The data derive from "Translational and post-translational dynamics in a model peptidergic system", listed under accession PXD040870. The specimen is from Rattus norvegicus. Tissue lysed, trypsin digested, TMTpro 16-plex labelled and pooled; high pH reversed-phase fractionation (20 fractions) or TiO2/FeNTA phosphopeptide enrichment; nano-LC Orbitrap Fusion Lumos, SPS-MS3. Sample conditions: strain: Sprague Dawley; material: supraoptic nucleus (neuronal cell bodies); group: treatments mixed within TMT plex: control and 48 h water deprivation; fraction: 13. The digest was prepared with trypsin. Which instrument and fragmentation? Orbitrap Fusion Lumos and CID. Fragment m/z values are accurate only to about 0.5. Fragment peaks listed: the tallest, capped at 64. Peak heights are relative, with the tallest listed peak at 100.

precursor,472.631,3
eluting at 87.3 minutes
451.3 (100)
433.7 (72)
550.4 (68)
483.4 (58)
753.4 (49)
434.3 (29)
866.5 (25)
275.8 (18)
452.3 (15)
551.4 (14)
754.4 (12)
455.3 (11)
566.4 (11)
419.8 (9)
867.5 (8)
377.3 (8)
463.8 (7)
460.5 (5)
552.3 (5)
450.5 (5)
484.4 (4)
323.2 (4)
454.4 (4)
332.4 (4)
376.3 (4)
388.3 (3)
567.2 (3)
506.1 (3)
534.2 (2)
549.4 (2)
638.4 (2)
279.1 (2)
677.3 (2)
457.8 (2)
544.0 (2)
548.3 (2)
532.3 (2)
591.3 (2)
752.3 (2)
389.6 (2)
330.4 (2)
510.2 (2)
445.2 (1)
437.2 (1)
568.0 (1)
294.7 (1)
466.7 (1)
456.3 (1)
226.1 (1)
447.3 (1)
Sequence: (+304.21)-FVSDIVK(+304.21) (prob. 99%)
Mods: a TMTpro tag on the N-terminus and a TMTpro tag on K7; Calculated mass: 1414.8681 Da; Source protein: Multiple PDZ domain protein (Mpdz, O55164); Position in protein: 1734-1740; Peptide ends: one end was not made by the enzyme
Annotation:
451.3 (100) <y1+>
433.7 (72) <b5++ or y5++>
550.4 (68) <y2+>
483.4 (58) <b6++>
753.4 (49) <b4+>
434.3 (29) <?>
866.5 (25) <b5+>
275.8 (18) <y2++>
452.3 (15) <?>
551.4 (14) <?>
754.4 (12) <b4+ M+1>
455.3 (11) <?>
566.4 (11) <?>
419.8 (9) <?>
867.5 (8) <b5+ M+1>
377.3 (8) <b4++>
463.8 (7) <?>
460.5 (5) <?>
552.3 (5) <?>
450.5 (5) <?>
484.4 (4) <?>
323.2 (4) <?>
454.4 (4) <?>
332.4 (4) <y3++>
376.3 (4) <?>
388.3 (3) <?>
567.2 (3) <?>
506.1 (3) <?>
534.2 (2) <?>
549.4 (2) <?>
638.4 (2) <b3+>
279.1 (2) <?>
677.3 (2) <?>
457.8 (2) <?>
544.0 (2) <?>
548.3 (2) <?>
532.3 (2) <?>
591.3 (2) <?>
752.3 (2) <?>
389.6 (2) <?>
330.4 (2) <?>
510.2 (2) <?>
445.2 (1) <?>
437.2 (1) <?>
568.0 (1) <?>
294.7 (1) <?>
466.7 (1) <?>
456.3 (1) <?>
226.1 (1) <?>
447.3 (1) <?>